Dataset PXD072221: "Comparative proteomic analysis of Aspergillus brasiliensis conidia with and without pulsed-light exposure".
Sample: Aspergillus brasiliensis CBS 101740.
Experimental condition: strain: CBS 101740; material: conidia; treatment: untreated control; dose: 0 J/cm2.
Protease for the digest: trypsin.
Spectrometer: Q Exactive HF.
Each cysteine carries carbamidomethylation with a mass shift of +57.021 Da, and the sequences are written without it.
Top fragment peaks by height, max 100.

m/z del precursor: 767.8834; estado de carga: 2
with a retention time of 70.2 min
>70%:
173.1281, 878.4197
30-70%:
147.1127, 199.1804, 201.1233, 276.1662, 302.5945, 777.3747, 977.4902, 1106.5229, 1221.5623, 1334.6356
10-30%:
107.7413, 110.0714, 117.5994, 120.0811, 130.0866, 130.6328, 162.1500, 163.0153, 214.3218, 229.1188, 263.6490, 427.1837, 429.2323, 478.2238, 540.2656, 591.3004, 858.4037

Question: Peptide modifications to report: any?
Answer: No, none to report.

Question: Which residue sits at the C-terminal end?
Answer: Residue: arginine (R).

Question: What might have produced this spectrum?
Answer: TVLDEVTGELSDTR
Certainty: confident
Not ruled out: none found

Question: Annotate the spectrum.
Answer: 173.13 -> a2, 201.12 -> b2, 229.12 -> internal LD, 276.17 -> y2, 429.23 -> b4, 478.22 -> y4, 540.27 -> b5-H2O, 591.30 -> y5, 777.37 -> y7, 878.42 -> y8, 977.49 -> y9, 1106.52 -> y10, 1221.56 -> y11, 1334.64 -> y12

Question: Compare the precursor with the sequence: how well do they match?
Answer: Computed m/z 767.8834, giving 0.0 ppm error.